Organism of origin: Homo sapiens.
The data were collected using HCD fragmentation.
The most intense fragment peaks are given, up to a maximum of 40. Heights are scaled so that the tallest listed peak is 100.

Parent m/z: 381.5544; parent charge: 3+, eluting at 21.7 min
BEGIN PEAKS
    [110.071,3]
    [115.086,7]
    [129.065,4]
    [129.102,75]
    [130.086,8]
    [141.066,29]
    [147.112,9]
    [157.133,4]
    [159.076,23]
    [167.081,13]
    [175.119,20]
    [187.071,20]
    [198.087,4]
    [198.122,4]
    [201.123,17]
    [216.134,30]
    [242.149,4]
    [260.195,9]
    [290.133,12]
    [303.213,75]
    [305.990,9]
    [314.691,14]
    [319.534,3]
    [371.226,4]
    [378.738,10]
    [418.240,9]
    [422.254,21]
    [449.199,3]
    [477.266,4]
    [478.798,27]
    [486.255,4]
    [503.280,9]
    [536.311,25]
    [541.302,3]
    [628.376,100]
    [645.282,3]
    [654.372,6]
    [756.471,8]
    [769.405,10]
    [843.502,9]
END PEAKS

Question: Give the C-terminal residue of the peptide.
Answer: R (arginine).

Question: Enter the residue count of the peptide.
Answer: Residue count: 10.

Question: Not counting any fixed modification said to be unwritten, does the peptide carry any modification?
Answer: None to report.

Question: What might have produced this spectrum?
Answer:
1. ADLSKPIDKR, 0.99

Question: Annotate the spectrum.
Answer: 628.38 (y5), 303.21 (y2), 216.13 (int. SK), 478.80 (y8^2), 536.31 (y9^2), 159.08 (a2), 422.25 (y7^2), 175.12 (y1), 187.07 (b2), 201.12 (int. LS), 314.69 (y5^2), 378.74 (y6^2), 843.50 (y7), 418.24 (y3), 756.47 (y6), 198.12 (int. SK-H2O), 319.53 (y8^3)